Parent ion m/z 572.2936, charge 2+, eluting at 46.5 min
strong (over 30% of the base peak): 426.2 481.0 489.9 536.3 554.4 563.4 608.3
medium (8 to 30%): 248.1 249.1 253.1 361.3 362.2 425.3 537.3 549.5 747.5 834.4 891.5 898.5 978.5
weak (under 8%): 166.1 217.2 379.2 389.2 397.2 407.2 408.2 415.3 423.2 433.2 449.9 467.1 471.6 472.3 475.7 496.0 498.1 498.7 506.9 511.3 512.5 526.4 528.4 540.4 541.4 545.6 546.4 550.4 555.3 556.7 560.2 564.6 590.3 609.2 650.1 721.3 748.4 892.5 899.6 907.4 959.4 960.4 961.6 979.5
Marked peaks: [(166.1, "y1 +F"), (253.1, "y2 +S"), (397.2, "y4 +SG"), (511.3, "y5 +N"), (608.3, "y6 +P"), (721.3, "y7 +I"), (959.4, "y9 +TH"), (423.2, "b4"), (536.3, "b5 +I"), (747.5, "b7 +PN"), (834.4, "b8 +S"), (891.5, "b9 +G"), (978.5, "b10 +S"), (489.9, "b10++"), (379.2, "y4-H2O"), (590.3, "y6-H2O"), (563.4, "parent-H2O++"), (537.3, "b5 isotope"), (609.2, "y6 isotope"), (748.4, "b7 isotope"), (892.5, "b9 isotope"), (979.5, "b10 isotope")]
Possible identities:
- LATHIPNSGSF - 99%
PTMs: none | Mass error: +0.5 ppm | Intensity explained: 50% | Bonds covered: 8 of 10 | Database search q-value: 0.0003 | Protein match: Sushi domain-containing protein 2 (SUSD2, Q9UGT4) | Position in protein: 220-230 | Precursor neutral mass: 1142.573 Da | Cleavage: one end was not made by the enzyme | Order not shown by the fragments: L1-A2, T3-H4

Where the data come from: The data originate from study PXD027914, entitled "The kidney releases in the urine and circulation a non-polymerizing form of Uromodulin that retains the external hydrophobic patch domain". Derived from Homo sapiens. Enzyme: chymotrypsin. The fragmentation method was CID. MS2 resolution: low (0.5 m/z tolerance).